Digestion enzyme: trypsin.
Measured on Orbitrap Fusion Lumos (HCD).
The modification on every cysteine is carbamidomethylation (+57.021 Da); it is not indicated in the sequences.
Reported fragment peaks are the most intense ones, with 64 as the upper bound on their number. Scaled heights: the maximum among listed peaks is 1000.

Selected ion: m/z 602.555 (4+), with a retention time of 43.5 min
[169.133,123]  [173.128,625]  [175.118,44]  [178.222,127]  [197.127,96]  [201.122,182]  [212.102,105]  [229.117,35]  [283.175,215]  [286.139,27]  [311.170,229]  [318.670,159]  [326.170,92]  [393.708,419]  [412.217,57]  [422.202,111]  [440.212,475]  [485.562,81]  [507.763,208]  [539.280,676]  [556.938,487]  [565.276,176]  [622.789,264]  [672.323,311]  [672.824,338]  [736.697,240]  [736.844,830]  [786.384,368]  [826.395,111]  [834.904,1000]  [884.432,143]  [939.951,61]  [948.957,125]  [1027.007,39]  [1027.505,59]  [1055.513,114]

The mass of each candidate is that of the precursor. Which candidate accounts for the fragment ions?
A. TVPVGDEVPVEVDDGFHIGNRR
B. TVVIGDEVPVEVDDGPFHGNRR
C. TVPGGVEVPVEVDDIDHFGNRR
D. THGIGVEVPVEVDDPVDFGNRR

Option C.

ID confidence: 99%
Fragment assignments: 169.133 int VP-CO, 173.128 a2, 175.118 y1, 197.127 int VP, 201.122 b2, 212.102 int PGG, 229.117 int VE, 286.139 int GVE, 311.170 int VPGG, 326.170 int EVP, 393.708 y6(2+), 412.217 b5, 440.212 int PGGVE, 507.763 y8(2+), 539.280 int PGGVEV, 556.938 y14(3+), 565.276 y9(2+), 622.789 y10(2+), 672.323 y11(2+), 672.824 y11(2+) iso1, 736.844 y12(2+), 786.384 y13(2+), 826.395 y14-NH3(2+), 834.904 y14(2+), 884.432 y15(2+), 939.951 y16-H2O(2+), 948.957 y16(2+), 1027.007 y18(2+), 1027.505 y18(2+) iso1, 1055.513 y19(2+)